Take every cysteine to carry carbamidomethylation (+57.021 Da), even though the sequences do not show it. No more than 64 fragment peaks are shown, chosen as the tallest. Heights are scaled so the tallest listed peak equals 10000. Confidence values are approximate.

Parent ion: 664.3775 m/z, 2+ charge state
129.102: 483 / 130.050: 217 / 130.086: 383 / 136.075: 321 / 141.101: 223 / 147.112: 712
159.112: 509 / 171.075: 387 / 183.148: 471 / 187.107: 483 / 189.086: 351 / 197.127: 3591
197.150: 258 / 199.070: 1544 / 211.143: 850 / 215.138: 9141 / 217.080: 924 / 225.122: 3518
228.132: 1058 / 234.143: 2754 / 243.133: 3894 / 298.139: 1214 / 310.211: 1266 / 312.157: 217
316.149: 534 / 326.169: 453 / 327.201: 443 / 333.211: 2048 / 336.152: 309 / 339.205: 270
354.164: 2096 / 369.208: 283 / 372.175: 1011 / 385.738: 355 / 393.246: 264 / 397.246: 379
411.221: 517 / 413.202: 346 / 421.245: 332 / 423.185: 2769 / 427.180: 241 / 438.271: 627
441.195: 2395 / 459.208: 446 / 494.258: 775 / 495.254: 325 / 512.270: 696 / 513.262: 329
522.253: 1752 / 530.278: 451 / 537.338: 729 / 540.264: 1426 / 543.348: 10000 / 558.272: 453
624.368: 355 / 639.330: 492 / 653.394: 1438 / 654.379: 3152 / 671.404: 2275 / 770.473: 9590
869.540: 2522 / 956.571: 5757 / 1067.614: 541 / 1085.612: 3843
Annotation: 147.112 -> y1+ +K; 234.143 -> y2+ +S; 333.211 -> y3+ +V; 543.348 -> y5+ +PI; 671.404 -> y6+ +Q; 770.473 -> y7+ +V; 385.738 -> y7++; 869.540 -> y8+ +V; 956.571 -> y9+ +S; 1085.612 -> y10+ +E; 243.133 -> b2+ +EL; 372.175 -> b3+ +E; 459.208 -> b4+ +S; 558.272 -> b5+ +V; 129.102 -> y1-H2O+; 130.086 -> y1-NH3+; 653.394 -> y6-H2O+; 654.379 -> y6-NH3+; 327.201 -> y6-H2O++; 225.122 -> b2-H2O+; 354.164 -> b3-H2O+; 441.195 -> b4-H2O+; 540.264 -> b5-H2O+; 639.330 -> b6-H2O+; 215.138 -> a2+; 530.278 -> a5+; 159.112 -> internal-SV-CO; 183.148 -> internal-PI-CO; 187.107 -> internal-SV; 189.086 -> internal-ES-CO; 199.070 -> internal-ES-H2O; 211.143 -> internal-PI; 217.080 -> internal-ES; 228.132 -> internal-VQ; 298.139 -> internal-ESV-H2O; 310.211 -> internal-PIV; 316.149 -> internal-ESV; 438.271 -> internal-VQPI
Candidate: ELESVVQPIVSK
Assignment confidence: 99%
Modifications: none; Chemical formula: C59H102N14O20; Calculated monoisotopic mass: 1326.7395 Da; Explained intensity: 83%; Observed mass: 1326.740 Da; Stretches of unproven order: E1-L2, P8-I9

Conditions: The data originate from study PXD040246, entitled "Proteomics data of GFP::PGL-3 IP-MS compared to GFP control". The biological material was derived from Caenorhabditis elegans. Sample details: material: embryos; treatment: heat stress (26 °C); extract: GFP-Trap immunoprecipitation. Proteolytic enzyme: trypsin. How were the spectra acquired? On Orbitrap Exploris 480, using HCD.